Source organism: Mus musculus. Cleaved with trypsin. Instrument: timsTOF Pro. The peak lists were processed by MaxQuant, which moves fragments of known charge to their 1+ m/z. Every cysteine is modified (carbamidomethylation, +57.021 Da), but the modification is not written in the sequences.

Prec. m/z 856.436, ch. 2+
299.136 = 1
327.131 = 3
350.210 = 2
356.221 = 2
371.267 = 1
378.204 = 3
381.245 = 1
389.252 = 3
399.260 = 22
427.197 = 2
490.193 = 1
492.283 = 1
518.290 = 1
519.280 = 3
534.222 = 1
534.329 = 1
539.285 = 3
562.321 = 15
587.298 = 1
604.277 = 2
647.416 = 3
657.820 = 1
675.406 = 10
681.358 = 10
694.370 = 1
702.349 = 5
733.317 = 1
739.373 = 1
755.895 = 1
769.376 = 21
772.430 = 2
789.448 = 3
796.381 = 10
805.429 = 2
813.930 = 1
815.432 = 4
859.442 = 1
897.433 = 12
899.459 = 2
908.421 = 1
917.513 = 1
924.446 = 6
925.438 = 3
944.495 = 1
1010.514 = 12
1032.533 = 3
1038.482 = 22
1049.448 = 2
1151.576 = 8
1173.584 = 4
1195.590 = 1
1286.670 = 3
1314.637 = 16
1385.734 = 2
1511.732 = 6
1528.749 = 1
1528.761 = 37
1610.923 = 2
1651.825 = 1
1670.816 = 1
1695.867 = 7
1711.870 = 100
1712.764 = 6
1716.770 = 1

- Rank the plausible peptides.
  #1 YYVLYIQPSCIHR - 99%

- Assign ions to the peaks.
  1711.870: precursor; 769.376: y6; 897.433: y7; 1010.514: y8; 702.349: b5; 815.432: b6; 1173.584: y9; 1286.670: y10; 539.285: b4; 327.131: b2; 1385.734: y11; 587.298: y9^2; 299.136: a2

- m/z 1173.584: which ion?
  The annotation at m/z 1173.584 is y9, which stands for the last 9 residues (YIQPSCIHR), charge 1+.

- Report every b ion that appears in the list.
  b2, b4, b5 and b6.